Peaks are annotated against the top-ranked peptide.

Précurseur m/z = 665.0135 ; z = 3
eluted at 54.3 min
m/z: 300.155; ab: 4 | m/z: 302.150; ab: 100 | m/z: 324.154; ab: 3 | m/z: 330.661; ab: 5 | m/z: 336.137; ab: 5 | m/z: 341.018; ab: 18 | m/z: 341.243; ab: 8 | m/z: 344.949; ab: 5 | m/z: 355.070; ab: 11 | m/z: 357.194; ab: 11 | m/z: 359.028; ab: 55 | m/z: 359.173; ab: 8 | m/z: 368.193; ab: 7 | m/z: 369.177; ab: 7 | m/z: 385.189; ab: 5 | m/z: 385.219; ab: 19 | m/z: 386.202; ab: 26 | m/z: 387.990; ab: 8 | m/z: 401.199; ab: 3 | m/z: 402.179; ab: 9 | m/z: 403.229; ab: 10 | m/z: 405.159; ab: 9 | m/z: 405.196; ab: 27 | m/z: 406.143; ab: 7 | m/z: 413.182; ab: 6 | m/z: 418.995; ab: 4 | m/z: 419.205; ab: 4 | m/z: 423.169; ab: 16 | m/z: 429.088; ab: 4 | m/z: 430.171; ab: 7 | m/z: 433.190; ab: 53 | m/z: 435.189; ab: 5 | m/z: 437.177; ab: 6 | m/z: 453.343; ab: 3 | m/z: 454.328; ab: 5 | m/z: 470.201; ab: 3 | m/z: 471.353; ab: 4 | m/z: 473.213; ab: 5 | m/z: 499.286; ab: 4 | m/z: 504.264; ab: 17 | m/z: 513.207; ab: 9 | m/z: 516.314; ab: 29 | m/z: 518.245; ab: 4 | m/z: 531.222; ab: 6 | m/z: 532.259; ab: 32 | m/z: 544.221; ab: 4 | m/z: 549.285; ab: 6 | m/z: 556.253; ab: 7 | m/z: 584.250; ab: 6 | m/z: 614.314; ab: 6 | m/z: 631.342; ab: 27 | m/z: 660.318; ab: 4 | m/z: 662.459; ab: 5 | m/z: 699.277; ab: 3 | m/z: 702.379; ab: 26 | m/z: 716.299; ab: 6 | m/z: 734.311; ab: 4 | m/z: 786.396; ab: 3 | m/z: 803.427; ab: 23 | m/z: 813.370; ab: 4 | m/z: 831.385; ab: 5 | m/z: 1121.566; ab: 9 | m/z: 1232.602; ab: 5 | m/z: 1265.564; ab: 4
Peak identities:
300.155,ADL internal
302.150,PGF internal
336.137,GFM internal
359.173,MVQ internal
385.219,y3-H2O
386.202,y3-NH3
403.229,y3
433.190,PGFM internal
435.189,FTAD internal
499.286,y4-NH3
504.264,y9^2+
516.314,y4
532.259,PGFMV internal
614.314,y5-NH3
631.342,y5
660.318,PGFMVQ internal
702.379,y6
786.396,y7-NH3
803.427,y7
1121.566,y11
1232.602,y12-NH3
Best hit: VIPGFMVQGGGFTADLQQK
Est. probability: 90%
PTMs: none | Chemical formula: C90H141N23O26S | Calculated monoisotopic mass: 1992.0139 Da | Share of listed intensity explained: 55% | Backbone bonds with an ion: 7 of 18 | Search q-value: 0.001 | Residues the ladder does not order: V1-Q8, G11-F12, Q17-K19

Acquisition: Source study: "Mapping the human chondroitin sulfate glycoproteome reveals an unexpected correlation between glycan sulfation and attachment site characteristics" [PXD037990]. Recorded for this sample: organism: Homo sapiens; material: urine; clinical group: healthy; extract: strong anion exchange enriched chondroitin sulfate glycopeptides. Digestion enzyme: trypsin. For these measurements the instrument was Orbitrap Fusion and fragmentation was done by HCD.